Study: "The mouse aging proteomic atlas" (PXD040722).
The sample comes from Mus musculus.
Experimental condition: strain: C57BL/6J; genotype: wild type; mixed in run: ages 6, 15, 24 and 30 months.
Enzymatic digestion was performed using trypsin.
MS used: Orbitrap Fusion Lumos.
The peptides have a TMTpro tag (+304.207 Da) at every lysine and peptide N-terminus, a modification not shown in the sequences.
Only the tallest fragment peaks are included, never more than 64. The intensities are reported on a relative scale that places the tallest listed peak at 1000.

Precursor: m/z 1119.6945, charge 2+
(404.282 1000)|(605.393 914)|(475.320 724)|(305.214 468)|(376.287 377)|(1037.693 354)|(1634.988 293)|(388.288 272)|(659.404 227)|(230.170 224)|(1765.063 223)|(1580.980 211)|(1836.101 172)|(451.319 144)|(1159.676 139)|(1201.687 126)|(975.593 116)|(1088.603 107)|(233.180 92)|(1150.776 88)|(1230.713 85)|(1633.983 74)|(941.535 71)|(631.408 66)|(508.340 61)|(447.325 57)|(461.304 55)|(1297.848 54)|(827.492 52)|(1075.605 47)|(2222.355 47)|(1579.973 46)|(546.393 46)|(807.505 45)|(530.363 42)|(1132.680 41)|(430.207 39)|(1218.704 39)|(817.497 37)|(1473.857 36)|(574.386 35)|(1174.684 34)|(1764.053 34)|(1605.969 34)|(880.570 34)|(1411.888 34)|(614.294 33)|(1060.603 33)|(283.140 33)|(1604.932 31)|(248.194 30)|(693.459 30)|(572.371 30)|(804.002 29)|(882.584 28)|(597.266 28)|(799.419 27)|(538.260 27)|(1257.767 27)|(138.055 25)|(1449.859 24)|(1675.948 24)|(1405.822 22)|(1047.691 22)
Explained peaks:
451.319 y1 +K
508.340 y2 +G
605.393 y3 +P
1037.693 y4 +K
1150.776 y5 +I
1297.848 y6 +F
1411.888 y7 +N
1579.973 y9 +PA
1764.053 y11 +PS
404.282 b1 +V
475.320 b2 +A
572.371 b3 +P
659.404 b4 +S
827.492 b6 +PA
941.535 b7 +N
1088.603 b8 +F
1201.687 b9 +I
1633.983 b10 +K
817.497 b10^2
376.287 a1
447.325 a2
631.408 a4
1060.603 a8
283.140 internal PAN
430.207 internal PANF
530.363 internal KP
546.393 internal IK
614.294 internal PSPANF
693.459 internal FIK
807.505 internal NFIK
975.593 internal PANFIK
305.214 tag ion
Peptide: VAPSPANFIKPGK (99%)
Modified residues: only the fixed ones
Error: +1.2 ppm
Backbone bonds with an ion: 11 of 12
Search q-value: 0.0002
Precursor neutral mass: 2237.374 Da
Order not shown by the fragments: P5-A6